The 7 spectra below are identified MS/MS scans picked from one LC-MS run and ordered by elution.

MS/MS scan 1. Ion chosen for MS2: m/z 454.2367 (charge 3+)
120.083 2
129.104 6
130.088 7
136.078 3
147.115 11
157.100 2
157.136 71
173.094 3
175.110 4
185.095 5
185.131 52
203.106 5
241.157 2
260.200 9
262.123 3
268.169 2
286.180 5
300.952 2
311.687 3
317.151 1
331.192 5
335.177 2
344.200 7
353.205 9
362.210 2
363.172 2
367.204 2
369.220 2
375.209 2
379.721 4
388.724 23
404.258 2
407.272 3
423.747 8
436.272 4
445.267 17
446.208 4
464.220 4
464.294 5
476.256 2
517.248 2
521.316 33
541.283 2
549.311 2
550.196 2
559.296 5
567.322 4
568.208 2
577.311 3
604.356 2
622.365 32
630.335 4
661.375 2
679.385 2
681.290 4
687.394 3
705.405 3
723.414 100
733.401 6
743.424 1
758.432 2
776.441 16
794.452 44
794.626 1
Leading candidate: EDHADLIYGSIK (90%)
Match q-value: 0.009
Ions assigned:
| m/z | ion |
|---|---|
| 129.104 | y1-H2O |
| 130.088 | y1-NH3 |
| 136.078 | Y immonium |
| 147.115 | y1 |
| 260.200 | y2 |
| 404.258 | y4 |
| 549.311 | y5-H2O |
| 550.196 | b5-H2O |
| 567.322 | y5 |
| 568.208 | b5 |
| 681.290 | b6 |
Looks chimeric with: LATTGGFLK/2 at m/z 454.27, with b2 185.131, b3 286.180, y3 407.272, y4 464.294, y5 521.316, y6 622.365, y7 723.414, y8 794.452

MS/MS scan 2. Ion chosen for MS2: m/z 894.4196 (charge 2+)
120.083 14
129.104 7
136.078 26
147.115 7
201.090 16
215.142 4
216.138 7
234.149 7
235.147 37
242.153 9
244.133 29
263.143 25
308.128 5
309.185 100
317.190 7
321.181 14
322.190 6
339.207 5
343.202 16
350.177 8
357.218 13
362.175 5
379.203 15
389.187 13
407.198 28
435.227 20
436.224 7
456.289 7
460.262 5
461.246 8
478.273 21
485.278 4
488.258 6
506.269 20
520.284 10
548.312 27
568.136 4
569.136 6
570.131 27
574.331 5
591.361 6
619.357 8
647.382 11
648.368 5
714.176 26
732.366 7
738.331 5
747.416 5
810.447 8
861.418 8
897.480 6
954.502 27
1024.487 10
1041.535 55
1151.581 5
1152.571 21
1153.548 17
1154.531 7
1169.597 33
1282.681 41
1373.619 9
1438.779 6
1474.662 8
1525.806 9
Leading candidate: EAITGYEYESWHFR (90%)
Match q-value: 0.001
Ions assigned:
| m/z | ion |
|---|---|
| 120.083 | F immonium |
| 136.078 | Y immonium |
| 201.090 | b2 |
| 322.190 | y2 |
| 732.366 | y5 |
| 1474.662 | y11 |

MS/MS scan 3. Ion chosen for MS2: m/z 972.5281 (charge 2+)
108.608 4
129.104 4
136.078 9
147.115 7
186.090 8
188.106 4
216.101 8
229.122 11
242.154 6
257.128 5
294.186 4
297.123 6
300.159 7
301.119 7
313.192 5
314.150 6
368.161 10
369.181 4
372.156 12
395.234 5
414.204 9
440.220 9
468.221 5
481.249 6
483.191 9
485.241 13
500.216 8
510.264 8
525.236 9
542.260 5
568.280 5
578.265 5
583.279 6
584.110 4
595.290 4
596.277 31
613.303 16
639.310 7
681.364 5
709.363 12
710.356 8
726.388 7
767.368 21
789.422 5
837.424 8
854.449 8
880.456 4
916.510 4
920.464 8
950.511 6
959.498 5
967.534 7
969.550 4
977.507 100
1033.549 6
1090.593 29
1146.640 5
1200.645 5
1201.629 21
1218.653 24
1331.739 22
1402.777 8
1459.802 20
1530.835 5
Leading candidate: LDANAGAIQLPIGAEDTFK (90%)
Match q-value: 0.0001
Ions assigned:
| m/z | ion |
|---|---|
| 129.104 | y1-H2O |
| 147.115 | y1 |
| 186.090 | AN internal |
| 229.122 | b2 |
| 242.154 | IQ internal |
| 257.128 | ANA internal |
| 294.186 | y2 |
| 300.159 | b3 |
| 301.119 | DAN internal |
| 313.192 | AIQ internal |
| 314.150 | ANAG internal |
| 372.156 | DANA internal |
| 395.234 | y3 |
| 414.204 | b4 |
| 485.241 | b5 |
| 510.264 | y4 |
| 525.236 | b6-NH3 |
| 542.260 | b6 |
| 583.279 | PIGAED internal |
| 595.290 | b7-H2O |
| 596.277 | b7-NH3 |
| 613.303 | b7 |
| 639.310 | y5 |
| 709.363 | b8-NH3 |
| 726.388 | b8 |
| 767.368 | y7 |
| 837.424 | b9-NH3 |
| 854.449 | b9 |
| 880.456 | y8 |
| 950.511 | b10-NH3 |
| 959.498 | y9-H2O |
| 967.534 | b10 |
| 977.507 | y9 |
| 1090.593 | y10 |
| 1200.645 | y11-H2O |
| 1201.629 | y11-NH3 |
| 1218.653 | y11 |
| 1331.739 | y12 |
| 1402.777 | y13 |
| 1459.802 | y14 |
| 1530.835 | y15 |

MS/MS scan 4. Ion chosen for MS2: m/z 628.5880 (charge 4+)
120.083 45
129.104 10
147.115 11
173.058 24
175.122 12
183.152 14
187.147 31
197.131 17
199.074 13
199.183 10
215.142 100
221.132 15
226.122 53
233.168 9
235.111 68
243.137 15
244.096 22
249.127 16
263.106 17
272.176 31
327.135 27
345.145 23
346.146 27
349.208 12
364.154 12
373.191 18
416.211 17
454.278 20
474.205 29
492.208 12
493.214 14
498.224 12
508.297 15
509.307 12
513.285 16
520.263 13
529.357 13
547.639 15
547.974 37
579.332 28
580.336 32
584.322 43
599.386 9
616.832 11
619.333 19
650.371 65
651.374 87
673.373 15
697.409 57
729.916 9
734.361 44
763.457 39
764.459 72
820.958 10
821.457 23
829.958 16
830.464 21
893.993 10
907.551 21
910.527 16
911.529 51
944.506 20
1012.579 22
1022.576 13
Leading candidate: DFTLFTQAELLASHSNHPEIIK (99%)
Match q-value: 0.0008
Ions assigned:
| m/z | ion |
|---|---|
| 120.083 | F immonium |
| 129.104 | y1-H2O |
| 147.115 | y1 |
| 187.147 | y3++ |
| 235.111 | a2 |
| 263.106 | b2 |
| 346.146 | b3-H2O |
| 364.154 | b3 |
| 599.386 | y5 |
| 616.832 | y11++ |
| 673.373 | y12++ |
| 729.916 | y13++ |
| 820.958 | y15-H2O++ |
| 829.958 | y15++ |
| 830.464 | y15++ isotope |
| 893.993 | y16++ |
| 944.506 | y17++ |
Looks chimeric with: EIPQFFVDPIIATHAGK/3 at m/z 628.35, with b2 243.137, y5 513.285, y6 584.322, y7 697.409, y9 907.551, y10 1022.576

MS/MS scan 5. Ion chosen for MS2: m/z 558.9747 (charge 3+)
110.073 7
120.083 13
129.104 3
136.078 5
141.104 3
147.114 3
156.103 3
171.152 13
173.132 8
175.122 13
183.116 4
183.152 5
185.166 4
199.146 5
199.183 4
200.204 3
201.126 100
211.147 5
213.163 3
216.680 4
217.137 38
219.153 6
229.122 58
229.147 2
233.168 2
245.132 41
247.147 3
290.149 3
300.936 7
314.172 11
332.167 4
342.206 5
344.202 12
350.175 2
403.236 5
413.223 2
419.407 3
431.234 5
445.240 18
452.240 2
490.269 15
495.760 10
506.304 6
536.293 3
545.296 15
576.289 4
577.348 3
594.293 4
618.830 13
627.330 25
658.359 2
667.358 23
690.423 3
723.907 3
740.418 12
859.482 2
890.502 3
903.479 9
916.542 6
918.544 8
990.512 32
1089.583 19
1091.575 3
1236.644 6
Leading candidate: DILPFVSYIHSLDR (99%)
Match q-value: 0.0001
Ions assigned:
| m/z | ion |
|---|---|
| 110.073 | H immonium |
| 120.083 | F immonium |
| 136.078 | Y immonium |
| 175.122 | y1 |
| 183.152 | LP-CO internal |
| 201.126 | a2 |
| 211.147 | LP internal |
| 217.137 | PF-CO internal |
| 219.153 | FV-CO internal |
| 229.122 | b2 |
| 245.132 | PF internal |
| 247.147 | FV internal |
| 290.149 | y2 |
| 314.172 | y5++ |
| 332.167 | VSY-H2O internal |
| 342.206 | b3 |
| 344.202 | PFV internal |
| 350.175 | VSY internal |
| 403.236 | y3 |
| 431.234 | PFVS internal |
| 445.240 | y11+++ |
| 452.240 | y7++ |
| 490.269 | y4 |
| 495.760 | y8++ |
| 536.293 | y9-H2O++ |
| 545.296 | y9++ |
| 618.830 | y10++ |
| 627.330 | y5 |
| 667.358 | y11++ |
| 723.907 | y12++ |
| 740.418 | y6 |
| 903.479 | y7 |
| 990.512 | y8 |
| 1089.583 | y9 |
| 1236.644 | y10 |

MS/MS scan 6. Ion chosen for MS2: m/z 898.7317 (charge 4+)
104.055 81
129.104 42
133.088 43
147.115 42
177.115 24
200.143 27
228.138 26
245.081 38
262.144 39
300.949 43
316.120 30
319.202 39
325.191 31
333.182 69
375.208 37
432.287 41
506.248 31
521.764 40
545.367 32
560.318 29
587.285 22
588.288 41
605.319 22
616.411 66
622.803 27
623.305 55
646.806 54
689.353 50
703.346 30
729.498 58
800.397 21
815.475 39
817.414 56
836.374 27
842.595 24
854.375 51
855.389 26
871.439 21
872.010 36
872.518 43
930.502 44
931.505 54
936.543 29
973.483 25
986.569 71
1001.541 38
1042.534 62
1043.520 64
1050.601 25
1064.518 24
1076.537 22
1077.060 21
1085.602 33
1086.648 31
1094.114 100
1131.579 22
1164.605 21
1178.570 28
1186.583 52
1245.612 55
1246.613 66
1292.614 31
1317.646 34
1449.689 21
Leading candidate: EDVPHFEPLNNLSQTQLADKTQDELLAILTAK (99%)
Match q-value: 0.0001
Ions assigned:
| m/z | ion |
|---|---|
| 129.104 | y1-H2O |
| 147.115 | y1 |
| 200.143 | y2-H2O |
| 245.081 | b2 |
| 319.202 | y3 |
| 325.191 | PLN internal |
| 432.287 | y4 |
| 545.367 | y5 |
| 616.411 | y6 |
| 646.806 | b11++ |
| 703.346 | b12++ |
| 729.498 | y7 |
| 815.475 | y15++ |
| 836.374 | b7-H2O |
| 842.595 | y8 |
| 854.375 | b7 |
| 872.010 | y16++ |
| 872.518 | y16++ isotope |
| 973.483 | b17-NH3++ |
| 986.569 | y18++ |
| 1050.601 | y19++ |
| 1064.518 | b9 |
| 1085.602 | y20-NH3++ |
| 1086.648 | y10 |
| 1094.114 | y20++ |
| 1178.570 | b10 |
| 1292.614 | b11 |

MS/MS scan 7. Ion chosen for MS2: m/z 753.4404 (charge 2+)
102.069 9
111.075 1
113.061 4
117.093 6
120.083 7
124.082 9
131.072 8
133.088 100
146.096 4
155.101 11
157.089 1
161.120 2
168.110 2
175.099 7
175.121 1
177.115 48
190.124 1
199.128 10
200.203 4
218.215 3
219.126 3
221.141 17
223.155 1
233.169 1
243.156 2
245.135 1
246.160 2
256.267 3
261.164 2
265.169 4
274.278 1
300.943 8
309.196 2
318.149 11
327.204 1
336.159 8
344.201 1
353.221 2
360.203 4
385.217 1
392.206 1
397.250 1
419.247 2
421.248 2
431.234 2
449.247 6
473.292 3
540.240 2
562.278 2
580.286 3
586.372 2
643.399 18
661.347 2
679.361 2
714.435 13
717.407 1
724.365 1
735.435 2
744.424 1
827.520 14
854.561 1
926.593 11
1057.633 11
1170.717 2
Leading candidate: STFLMVLAGLLNAR (99%)
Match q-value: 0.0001
Ions assigned:
| m/z | ion |
|---|---|
| 120.083 | F immonium |
| 175.121 | y1 |
| 246.160 | y2 |
| 318.149 | b3-H2O |
| 336.159 | b3 |
| 360.203 | y3 |
| 392.206 | FLM internal |
| 421.248 | a4 |
| 431.234 | b4-H2O |
| 449.247 | b4 |
| 473.292 | y4 |
| 562.278 | b5-H2O |
| 580.286 | b5 |
| 586.372 | y5 |
| 643.399 | y6 |
| 661.347 | b6-H2O |
| 679.361 | b6 |
| 714.435 | y7 |
| 744.424 | precursor-H2O++ |
| 827.520 | y8 |
| 926.593 | y9 |
| 1057.633 | y10 |
| 1170.717 | y11 |

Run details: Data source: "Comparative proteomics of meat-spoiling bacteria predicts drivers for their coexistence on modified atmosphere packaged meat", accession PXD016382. Recorded for this sample: material: bacterial cells; medium: meat simulation medium; time: exponential growth phase. Proteins were subjected to digestion with trypsin. Instrument: Q Exactive HF-X; fragmentation: HCD.